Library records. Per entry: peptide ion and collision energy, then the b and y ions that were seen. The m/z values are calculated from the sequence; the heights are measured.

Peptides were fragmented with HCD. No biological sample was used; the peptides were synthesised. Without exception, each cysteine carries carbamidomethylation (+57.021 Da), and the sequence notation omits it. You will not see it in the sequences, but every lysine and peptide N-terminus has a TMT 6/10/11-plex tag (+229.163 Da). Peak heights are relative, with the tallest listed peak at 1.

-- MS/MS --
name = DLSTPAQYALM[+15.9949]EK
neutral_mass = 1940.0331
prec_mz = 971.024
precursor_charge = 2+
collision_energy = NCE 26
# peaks
345.197, 0.42 [b(1)]; 376.276, 0.33 [y(1)]; 458.281, 0.33 [b(2)]; 505.318, 0.17 [y(2)]; 545.313, 0.42 [b(3)]; 646.361, 1.00 [b(4)];
652.354, 0.17 [y(3)]; 765.438, 0.08 [y(4)]; 814.451, 0.08 [b(6)]; 836.475, 0.17 [y(5)]; 942.509, 0.17 [b(7)]; 999.538, 0.17 [y(6)];
1105.573, 0.08 [b(8)]; 1176.610, 0.08 [b(9)]; 1289.694, 0.08 [b(10)]; 1295.687, 0.42 [y(9)]

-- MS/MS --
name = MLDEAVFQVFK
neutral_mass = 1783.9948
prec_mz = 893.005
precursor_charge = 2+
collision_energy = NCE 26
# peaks
361.211, 0.31 [b(1)]; 376.276, 0.40 [y(1)]; 474.295, 0.25 [b(2)]; 523.344, 0.53 [y(2)]; 589.322, 1.00 [b(3)]; 622.413, 0.28 [y(3)];
718.364, 0.32 [b(4)]; 750.471, 0.26 [y(4)]; 789.401, 0.33 [b(5)]; 888.470, 0.63 [b(6)]; 897.540, 0.57 [y(5)]; 996.608, 0.25 [y(6)];
1035.538, 0.26 [b(7)]; 1067.645, 0.26 [y(7)]; 1163.597, 0.26 [b(8)]; 1196.688, 0.71 [y(8)]; 1262.665, 0.33 [b(9)]; 1311.715, 0.21 [y(9)];
1409.734, 0.19 [b(10)]; 1424.799, 0.21 [y(10)]

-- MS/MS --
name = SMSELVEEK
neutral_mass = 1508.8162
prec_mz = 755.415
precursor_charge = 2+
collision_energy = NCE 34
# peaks
317.202, 0.46 [b(1)]; 376.276, 0.46 [y(1)]; 448.243, 0.23 [b(2)]; 505.318, 0.34 [y(2)]; 535.275, 0.25 [b(3)]; 634.361, 0.37 [y(3)];
664.317, 1.00 [b(4)]; 733.429, 0.25 [y(4)]; 777.401, 0.71 [b(5)]; 846.513, 0.15 [y(5)]; 876.470, 0.35 [b(6)]; 975.556, 0.06 [y(6)];
1005.512, 0.25 [b(7)]; 1062.588, 0.10 [y(7)]; 1134.555, 0.12 [b(8)]; 1193.629, 0.07 [y(8)]

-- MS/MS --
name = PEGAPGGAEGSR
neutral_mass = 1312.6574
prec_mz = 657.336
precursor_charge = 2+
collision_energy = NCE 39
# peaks
175.119, 0.40 [y(1)]; 319.172, 0.70 [y(3)]; 456.266, 0.57 [b(2)]; 513.287, 0.41 [b(3)]; 584.324, 1.00 [b(4)]; 730.348, 0.69 [y(8)];
795.420, 0.22 [b(7)]; 801.385, 0.23 [y(9)]; 858.406, 0.70 [y(10)]; 866.457, 0.39 [b(8)]; 995.500, 0.31 [b(9)]

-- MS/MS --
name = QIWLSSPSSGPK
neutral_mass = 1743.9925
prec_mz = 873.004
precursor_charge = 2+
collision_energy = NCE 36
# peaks
358.229, 1.00 [b(1)]; 376.276, 0.15 [y(1)]; 471.313, 0.73 [b(2)]; 473.328, 0.36 [y(2)]; 530.350, 0.30 [y(3)]; 617.382, 0.19 [y(4)];
657.392, 0.59 [b(3)]; 704.414, 0.07 [y(5)]; 770.476, 0.45 [b(4)]; 801.467, 0.87 [y(6)]; 857.508, 0.28 [b(5)]; 888.499, 0.29 [y(7)];
944.540, 0.21 [b(6)]; 975.531, 0.63 [y(8)]; 1088.615, 0.35 [y(9)]; 1128.625, 0.03 [b(8)]; 1215.657, 0.03 [b(9)]; 1272.679, 0.06 [b(10)];
1274.694, 0.36 [y(10)]; 1387.778, 0.16 [y(11)]